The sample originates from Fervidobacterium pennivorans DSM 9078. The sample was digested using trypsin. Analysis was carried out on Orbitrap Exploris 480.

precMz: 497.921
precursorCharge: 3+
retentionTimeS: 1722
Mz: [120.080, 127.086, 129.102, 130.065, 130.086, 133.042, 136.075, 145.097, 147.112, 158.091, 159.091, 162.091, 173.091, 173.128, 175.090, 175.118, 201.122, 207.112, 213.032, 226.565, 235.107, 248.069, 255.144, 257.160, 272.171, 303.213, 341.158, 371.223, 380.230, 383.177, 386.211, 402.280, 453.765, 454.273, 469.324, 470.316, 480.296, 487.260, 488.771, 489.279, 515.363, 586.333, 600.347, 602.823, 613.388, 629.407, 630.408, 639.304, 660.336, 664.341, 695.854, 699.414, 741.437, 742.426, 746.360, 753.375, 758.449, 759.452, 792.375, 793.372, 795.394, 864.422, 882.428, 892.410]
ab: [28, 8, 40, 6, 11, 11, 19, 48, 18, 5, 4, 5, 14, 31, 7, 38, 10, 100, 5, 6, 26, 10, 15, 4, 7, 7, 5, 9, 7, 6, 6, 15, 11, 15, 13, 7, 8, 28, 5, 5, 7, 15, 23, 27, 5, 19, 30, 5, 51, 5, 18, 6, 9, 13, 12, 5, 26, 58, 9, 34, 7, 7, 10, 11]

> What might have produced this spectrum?
* TADGREYVITNPR	0.99

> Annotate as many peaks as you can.
136.075 immonium Y | 145.097 a2 | 158.091 y1-NH3 | 173.091 b2 | 175.118 y1 | 255.144 y2-NH3 | 272.171 y2 | 386.211 y3 | 487.260 y4 | 600.347 y5 | 602.823 y10^2 | 660.336 y11^2 | 695.854 y12^2 | 699.414 y6 | 864.422 a8 | 892.410 b8

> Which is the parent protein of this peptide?
Cellobiose phosphorylase (Ferpe_0816, H9UBN9), residues 12 to 24.